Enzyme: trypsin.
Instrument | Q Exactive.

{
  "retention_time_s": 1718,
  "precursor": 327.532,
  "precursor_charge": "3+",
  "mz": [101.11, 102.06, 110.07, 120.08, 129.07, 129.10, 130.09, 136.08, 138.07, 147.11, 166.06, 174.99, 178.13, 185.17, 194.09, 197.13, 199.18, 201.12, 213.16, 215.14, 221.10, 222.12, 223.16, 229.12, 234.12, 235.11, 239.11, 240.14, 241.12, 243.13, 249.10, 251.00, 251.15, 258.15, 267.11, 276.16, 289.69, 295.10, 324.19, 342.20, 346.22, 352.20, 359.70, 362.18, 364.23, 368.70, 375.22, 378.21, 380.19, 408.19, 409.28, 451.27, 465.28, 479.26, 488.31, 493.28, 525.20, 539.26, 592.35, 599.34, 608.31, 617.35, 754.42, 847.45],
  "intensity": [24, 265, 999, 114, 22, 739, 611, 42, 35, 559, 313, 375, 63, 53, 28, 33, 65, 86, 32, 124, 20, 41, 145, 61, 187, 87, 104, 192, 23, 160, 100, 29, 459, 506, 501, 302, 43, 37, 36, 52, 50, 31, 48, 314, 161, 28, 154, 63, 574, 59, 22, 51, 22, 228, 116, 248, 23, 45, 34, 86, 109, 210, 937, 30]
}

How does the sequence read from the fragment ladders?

The 3+ precursor ion, m/z 327.532, has neutral mass 979.574 Da.

y series, reading in from the C-terminus, initial value water plus a proton (19.018):
y1 147.11: +128.09 = K
y2 276.16: +129.05 = E
y3 375.22: +99.06 = V
y4 488.31: +113.09 = L/I
y5 617.35: +129.04 = E
y6 754.42: +137.07 = H
Spacing between the final y ion and MH+: 226.16 = possibly L/I + L/I

b ions in order from the N-terminus, measured from a proton (1.007):
b? 364.23: +363.22 = a stretch that the mass alone does not identify
b? 493.28: +129.05 = E

Partial sequence: [226.16 Da]HELVEK. L is written for L/I.

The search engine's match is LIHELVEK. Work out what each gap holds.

226.16 = LI (calculated 226.168)
Whole peptide: calculated 979.570 Da, measured 979.574.

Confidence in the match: 99%
Matched peaks: 147.11 (y1) | 276.16 (y2) | 375.22 (y3) | 488.31 (y4) | 617.35 (y5) | 754.42 (y6) | 364.23 (b3) | 493.28 (b4) | 129.10 (y1-H2O) | 130.09 (y1-NH3) | 258.15 (y2-H2O) | 599.34 (y5-H2O) | 368.70 (y6-H2O++) | 346.22 (b3-H2O) | 199.18 (a2) | 465.28 (a4) | 185.17 (int(LV-CO)) | 201.12 (int(VE-CO)) | 213.16 (int(LV)) | 215.14 (int(EL-CO)) | 223.16 (int(IH-CO)) | 229.12 (int(VE)) | 239.11 (int(HE-CO)) | 243.13 (int(EL)) | 249.10 (int(HE-H2O)) | 251.15 (int(IH)) | 267.11 (int(HE)) | 324.19 (int(ELV-H2O)) | 342.20 (int(ELV)) | 362.18 (int(IHE-H2O)) | 380.19 (int(IHE)) | 479.26 (int(HELV)) | 101.11 (imm(K)) | 102.06 (imm(E)) | 110.07 (imm(H))